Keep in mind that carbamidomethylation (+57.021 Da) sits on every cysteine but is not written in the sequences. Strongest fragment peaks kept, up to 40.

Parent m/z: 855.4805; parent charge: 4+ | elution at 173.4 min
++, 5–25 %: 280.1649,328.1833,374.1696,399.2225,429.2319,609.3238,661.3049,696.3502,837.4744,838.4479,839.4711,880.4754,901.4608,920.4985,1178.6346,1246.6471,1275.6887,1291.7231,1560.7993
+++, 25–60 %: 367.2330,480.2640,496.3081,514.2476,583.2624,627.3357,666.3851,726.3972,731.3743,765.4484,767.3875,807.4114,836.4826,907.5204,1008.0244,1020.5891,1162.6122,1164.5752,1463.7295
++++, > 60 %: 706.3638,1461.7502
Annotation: 328.1833 = internal DLV, 367.2330 = b4, 399.2225 = internal VADL, 429.2319 = internal TDLV, 480.2640 = y4, 514.2476 = internal PSLTD, 627.3357 = internal PSLTDL, 666.3851 = b7, 706.3638 = y6, 731.3743 = y14²⁺, 765.4484 = b8, 807.4114 = y7, 836.4826 = b9, 907.5204 = b10, 1020.5891 = b11, 1164.5752 = y11, 1461.7502 = y14, 1560.7993 = y15
Best hit: APVVADLVAALPSLTDLVIVPSIGSNVTPEPHAR
Estimated confidence: probable, 90%
Lower-ranked matches: nothing close
Modifications: none
Formula: C154H256N40O47
Precursor error: +1.7 ppm
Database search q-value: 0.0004
Taxon: Cupriavidus metallidurans
Order taken from the database: A1-V4, A5-L7, P12-I19, P21-I23, G24-V27, P29-E30, P31-R34

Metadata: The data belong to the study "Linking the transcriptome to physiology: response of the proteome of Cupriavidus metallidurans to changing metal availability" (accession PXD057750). Sample organism: Cupriavidus metallidurans CH34. Sample conditions: medium: Tris-buffered mineral salt medium with sodium gluconate. The enzyme used for digestion was trypsin. Setup: Orbitrap Exploris 480, HCD.